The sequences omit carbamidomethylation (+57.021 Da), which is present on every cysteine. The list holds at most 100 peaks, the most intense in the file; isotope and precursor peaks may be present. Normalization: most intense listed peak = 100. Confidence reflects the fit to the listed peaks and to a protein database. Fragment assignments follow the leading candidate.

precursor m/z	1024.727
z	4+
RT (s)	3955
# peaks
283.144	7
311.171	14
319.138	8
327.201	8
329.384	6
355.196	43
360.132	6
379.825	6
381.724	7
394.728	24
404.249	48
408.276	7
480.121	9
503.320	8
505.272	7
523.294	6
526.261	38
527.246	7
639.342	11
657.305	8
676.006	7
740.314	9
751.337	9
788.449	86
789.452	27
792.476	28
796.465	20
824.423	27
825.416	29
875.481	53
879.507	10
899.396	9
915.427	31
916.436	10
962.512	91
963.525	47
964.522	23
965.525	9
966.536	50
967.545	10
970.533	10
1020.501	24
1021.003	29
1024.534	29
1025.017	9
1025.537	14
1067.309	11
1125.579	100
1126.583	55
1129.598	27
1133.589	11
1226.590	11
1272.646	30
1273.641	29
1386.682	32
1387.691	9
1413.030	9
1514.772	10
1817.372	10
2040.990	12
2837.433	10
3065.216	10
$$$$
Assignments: 311.171 (int PVN); 319.138 (int GFN); 394.728 (y8^2+); 404.249 (y4); 503.320 (y5); 526.261 (int PVNTN); 788.449 (y8); 789.452 (y8 isotope); 875.481 (y9); 962.512 (y10); 1020.501 (y19^2+); 1021.003 (y19^2+ isotope); 1125.579 (y11); 1126.583 (y11 isotope); 1272.646 (y12); 1273.641 (y12 isotope); 1386.682 (y13); 1387.691 (y13 isotope)
Assignment: (carb)-NLTN(deam)GLNANMGFQTSGFNMPVNTNQNFYSSPSTVGVTK
Reliability: toss-up
Other contenders: (carb)-NLTNGLNAN(deam)MGFQTSGFNMPVNTNQNFYSSPSTVGVTK (long shot); (carb)-NLTNGLNANMGFQTSGFNMPVNTNQNFYSSPSTVGVTK selected as M+1 (long shot); (carb)-NLTNGLN(deam)ANMGFQTSGFNMPVNTNQNFYSSPSTVGVTK (long shot)
Measured neutral mass: 4094.879 Da

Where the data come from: Sample organism: Homo sapiens. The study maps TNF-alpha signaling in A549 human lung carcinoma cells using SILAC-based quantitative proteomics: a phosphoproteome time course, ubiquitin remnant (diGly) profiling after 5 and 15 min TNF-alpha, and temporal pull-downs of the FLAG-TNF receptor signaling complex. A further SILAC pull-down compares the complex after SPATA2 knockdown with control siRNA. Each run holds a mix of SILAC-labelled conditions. Conditions of this sample: strain: A549; material: cells; treatment: TNF-alpha; extract: FLAG-TNF receptor complex pull-down, in-gel digestion; method: SILAC labelling; fraction: 3. Cleaved with trypsin. MS2 fragmentation method: HCD.